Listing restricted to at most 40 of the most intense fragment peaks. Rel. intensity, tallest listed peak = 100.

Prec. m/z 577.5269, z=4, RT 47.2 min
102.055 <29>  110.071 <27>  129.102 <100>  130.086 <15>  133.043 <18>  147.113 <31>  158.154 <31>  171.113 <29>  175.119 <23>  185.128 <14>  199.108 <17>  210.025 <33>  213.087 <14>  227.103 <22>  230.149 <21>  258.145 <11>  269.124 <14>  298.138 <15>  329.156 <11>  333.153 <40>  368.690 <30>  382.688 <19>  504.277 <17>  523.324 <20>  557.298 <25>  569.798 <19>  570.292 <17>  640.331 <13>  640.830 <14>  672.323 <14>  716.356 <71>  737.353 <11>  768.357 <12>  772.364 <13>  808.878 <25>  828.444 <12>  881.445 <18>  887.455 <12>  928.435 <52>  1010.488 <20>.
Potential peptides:
- PTSAHGNVAEGETKPDPDVTER - 0.90
Chemical formula: C95H151N29O38
Theoretical neutral mass: 2306.0775 Da
Precursor mass error: +0.4 ppm
Explained intensity: 41%
Bond coverage: 9 of 21
From protein: Hemopexin (HPX, P02790)
Position in protein: 28-49
Order taken from the database: S3-N7, A9-E10, G11-K14, P15-D16, P17-D18, V19-E21
Assignments: {"y6": 716.356, "y8": 928.435, "b7^2": 333.153, "imm. E": 102.055, "a2": 171.113, "imm. H": 110.071, "y1": 175.119, "b8^2": 382.688, "b2": 199.108, "y10-H2O^2": 570.292, "y4": 504.277, "y12^2": 672.323, "y14^2": 772.364, "y21^3": 737.353, "a3": 258.145}

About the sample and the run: This sample is of Homo sapiens origin. Frag. method: HCD.